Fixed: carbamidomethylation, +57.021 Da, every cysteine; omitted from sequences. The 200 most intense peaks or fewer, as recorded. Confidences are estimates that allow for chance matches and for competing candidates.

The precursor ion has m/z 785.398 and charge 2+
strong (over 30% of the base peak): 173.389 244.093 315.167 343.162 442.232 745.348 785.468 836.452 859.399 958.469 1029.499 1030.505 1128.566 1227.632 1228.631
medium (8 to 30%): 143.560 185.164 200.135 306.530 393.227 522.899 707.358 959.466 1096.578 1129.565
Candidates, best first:
  DAGVVVAVNPTEAGDR | 90%
PTMs: none
Elemental formula: C65H108N20O25
Theoretical neutral mass: 1568.7794 Da
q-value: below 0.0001
Protein match: Succinate--CoA ligase [ADP-forming] subunit alpha (sucD, A0A0D8FSZ0)
Protein positions: 271-286
Precursor neutral mass: 1568.781 Da
Fragment annotation: y7 at 745.348; y8 at 859.399; y9 at 958.469; y10 at 1029.499; y11 at 1128.566; y12 at 1227.632; b3 at 244.093; b4 at 343.162; b5 at 442.232; a4 at 315.167; y9 isotope at 959.466; y10 isotope at 1030.505; y11 isotope at 1129.565; y12 isotope at 1228.631

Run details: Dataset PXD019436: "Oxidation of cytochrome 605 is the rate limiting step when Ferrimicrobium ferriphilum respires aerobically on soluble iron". The sample under study is from Ferrimicrobium acidiphilum DSM 19497. Experimental condition: run type: fraction series; strain: DSM 19497; material: cells; fraction: basic reverse phase fraction 01. The digestion used trypsin. Mass spectrometer: Orbitrap Fusion. Fragmentation method: HCD.